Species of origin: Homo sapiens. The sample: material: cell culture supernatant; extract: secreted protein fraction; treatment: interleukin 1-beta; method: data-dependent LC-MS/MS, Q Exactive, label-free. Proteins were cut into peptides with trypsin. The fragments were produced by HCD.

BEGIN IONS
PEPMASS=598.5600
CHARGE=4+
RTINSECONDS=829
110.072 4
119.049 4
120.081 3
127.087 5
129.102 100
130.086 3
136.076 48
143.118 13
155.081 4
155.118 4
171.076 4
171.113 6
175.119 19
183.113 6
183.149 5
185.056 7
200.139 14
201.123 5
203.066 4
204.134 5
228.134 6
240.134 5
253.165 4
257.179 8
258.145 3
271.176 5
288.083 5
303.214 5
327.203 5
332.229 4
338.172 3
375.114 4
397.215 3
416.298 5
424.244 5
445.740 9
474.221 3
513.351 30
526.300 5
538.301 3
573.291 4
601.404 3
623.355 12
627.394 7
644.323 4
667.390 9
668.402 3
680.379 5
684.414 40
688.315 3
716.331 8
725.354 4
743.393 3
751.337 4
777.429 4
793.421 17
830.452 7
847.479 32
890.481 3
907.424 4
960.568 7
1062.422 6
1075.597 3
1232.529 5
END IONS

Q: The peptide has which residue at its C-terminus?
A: R = arginine.

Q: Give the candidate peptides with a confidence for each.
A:
- AKAVSEKEVDSGN[Deamidated]DIYGNPIKR, probability 99%

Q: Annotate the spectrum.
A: [(127.087, "b3-H2O^2"), (136.076, "imm Y"), (143.118, "AV-CO internal"), (171.113, "AV internal"), (175.119, "y1"), (183.113, "b2-NH3"), (185.056, "DS-H2O internal"), (200.139, "b2"), (203.066, "DS internal"), (240.134, "EK-H2O internal"), (253.165, "b3-H2O"), (257.179, "y4^2"), (258.145, "EK internal"), (271.176, "b3"), (288.083, "GN[Deamidated]D internal"), (303.214, "y2"), (375.114, "DSGN[Deamidated] internal"), (416.298, "y3"), (424.244, "y7^2"), (474.221, "SEKE internal"), (513.351, "y4"), (538.301, "y9^2"), (627.394, "y5"), (667.390, "y6-NH3"), (684.414, "y6"), (716.331, "b14^2"), (725.354, "y13^2"), (830.452, "y7-NH3"), (847.479, "y7"), (960.568, "y8"), (1075.597, "y9")]

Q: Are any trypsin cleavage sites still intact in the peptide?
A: Yes, 3: after K2, K7 and K21.

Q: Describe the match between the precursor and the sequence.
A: The computed m/z is 598.5592; the error is therefore +1.3 ppm.